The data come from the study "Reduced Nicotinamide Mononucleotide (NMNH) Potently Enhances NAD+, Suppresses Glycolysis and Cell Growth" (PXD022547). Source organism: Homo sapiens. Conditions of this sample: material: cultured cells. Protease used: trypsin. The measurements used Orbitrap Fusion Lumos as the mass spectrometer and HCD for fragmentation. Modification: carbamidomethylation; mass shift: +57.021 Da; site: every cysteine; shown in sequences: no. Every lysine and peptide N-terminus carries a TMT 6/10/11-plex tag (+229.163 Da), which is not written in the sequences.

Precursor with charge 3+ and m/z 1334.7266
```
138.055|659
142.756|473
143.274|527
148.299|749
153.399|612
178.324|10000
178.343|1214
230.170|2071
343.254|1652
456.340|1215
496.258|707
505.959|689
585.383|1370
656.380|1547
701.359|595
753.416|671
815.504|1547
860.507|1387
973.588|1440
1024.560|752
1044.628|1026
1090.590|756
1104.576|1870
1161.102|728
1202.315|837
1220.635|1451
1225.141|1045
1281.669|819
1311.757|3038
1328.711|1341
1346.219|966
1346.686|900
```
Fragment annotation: 496.258 is y4, 1311.757 is y9, 656.380 is y9++, 343.254 is b1, 456.340 is b2, 585.383 is b3, 860.507 is b5, 973.588 is b6, 1044.628 is b7, 815.504 is b10++, 1024.560 is b13++, 1104.576 is b14++, 1161.102 is b15++, 1225.141 is b16++, 1281.669 is b17++, 1346.219 is b18++, 1328.711 is precursor-H2O+++, 230.170 is intact tag
Rank 1: LLEFQLALKDCEECIQLEPTFIKGYTR
Confidence in the match: secure, 99%
Chemical formula: C173[13C]12H296N39[15N]3O51S2
Intensity explained: 55%
Protein's organism: Homo sapiens
Observed mass: 4001.158 Da
Residues whose order the peaks leave open: F4-Q5, L8-D10, C11-E13, P19-K23, G24-R27